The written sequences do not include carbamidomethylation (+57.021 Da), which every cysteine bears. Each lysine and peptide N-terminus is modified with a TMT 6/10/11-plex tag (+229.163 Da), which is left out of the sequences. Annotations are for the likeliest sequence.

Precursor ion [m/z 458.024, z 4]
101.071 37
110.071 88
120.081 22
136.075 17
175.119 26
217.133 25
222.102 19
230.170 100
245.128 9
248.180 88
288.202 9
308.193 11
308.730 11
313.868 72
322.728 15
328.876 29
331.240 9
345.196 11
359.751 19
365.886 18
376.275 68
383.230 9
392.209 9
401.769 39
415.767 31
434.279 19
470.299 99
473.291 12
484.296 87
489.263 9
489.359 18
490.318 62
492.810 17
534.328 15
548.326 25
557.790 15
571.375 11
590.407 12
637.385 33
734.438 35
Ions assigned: imm. Q = 101.07; imm. H = 110.07; imm. F = 120.08; tag ion = 230.17; b(2)++ = 322.73; b(5)+++ = 365.89; y(1) = 376.28; b(3)++ = 415.77; y(2)-NH3 = 473.29; b(4)++ = 484.30; y(2) = 490.32; b(5)++ = 548.33; y(3) = 637.39; y(4) = 734.44
Peptide: GKWHQPFNK
Probability: 0.99
Other candidates: none close
Theoretical neutral mass: 1828.0717 Da | Explained intensity: 50% | Bond coverage: 7 of 8 | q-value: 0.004 | From protein: Leukocyte elastase inhibitor (Serpinb9, O08797) | Protein positions: 169-177 | Organism: Mus musculus | Precursor neutral mass: 1828.067 Da

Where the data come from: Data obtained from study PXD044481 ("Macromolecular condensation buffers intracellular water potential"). Species: Mus musculus. Protein digestion was performed with trypsin. Peptides were fragmented with HCD and the spectra were recorded on Q Exactive.